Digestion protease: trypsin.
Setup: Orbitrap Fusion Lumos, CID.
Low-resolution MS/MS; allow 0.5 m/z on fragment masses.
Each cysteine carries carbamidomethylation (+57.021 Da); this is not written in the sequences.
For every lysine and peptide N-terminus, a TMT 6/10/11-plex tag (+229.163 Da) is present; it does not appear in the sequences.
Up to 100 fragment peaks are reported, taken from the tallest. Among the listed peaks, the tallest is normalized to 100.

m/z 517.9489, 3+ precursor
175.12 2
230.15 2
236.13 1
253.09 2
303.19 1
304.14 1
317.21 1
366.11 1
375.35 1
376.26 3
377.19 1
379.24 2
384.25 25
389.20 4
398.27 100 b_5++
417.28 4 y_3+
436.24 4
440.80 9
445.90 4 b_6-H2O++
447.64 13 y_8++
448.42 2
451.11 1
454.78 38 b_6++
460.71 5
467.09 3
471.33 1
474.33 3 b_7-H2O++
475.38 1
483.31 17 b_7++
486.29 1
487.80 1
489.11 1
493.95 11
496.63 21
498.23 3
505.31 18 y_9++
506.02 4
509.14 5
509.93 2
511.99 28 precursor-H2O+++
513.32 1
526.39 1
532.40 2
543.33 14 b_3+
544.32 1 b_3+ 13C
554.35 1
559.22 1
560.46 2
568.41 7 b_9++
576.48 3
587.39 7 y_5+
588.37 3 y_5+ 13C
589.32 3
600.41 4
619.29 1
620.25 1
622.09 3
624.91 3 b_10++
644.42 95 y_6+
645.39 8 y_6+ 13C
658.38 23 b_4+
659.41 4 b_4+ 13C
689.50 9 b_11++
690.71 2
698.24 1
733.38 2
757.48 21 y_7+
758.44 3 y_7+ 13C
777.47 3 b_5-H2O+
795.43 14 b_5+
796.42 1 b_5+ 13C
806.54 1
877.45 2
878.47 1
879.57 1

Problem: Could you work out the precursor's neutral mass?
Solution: Neutral mass = 3 × (m/z − 1.00728) = 1550.825 Da.

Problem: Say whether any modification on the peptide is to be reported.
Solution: No.

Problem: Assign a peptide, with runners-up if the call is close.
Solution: SPEDHIGAVLER
Chance of being right: 0.99

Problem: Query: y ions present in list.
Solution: y3, y5, y6, y7, y8 and y9.

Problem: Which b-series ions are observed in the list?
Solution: b3, b4, b5, b6, b7, b9, b10 and b11.

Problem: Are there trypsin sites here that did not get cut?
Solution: None were missed.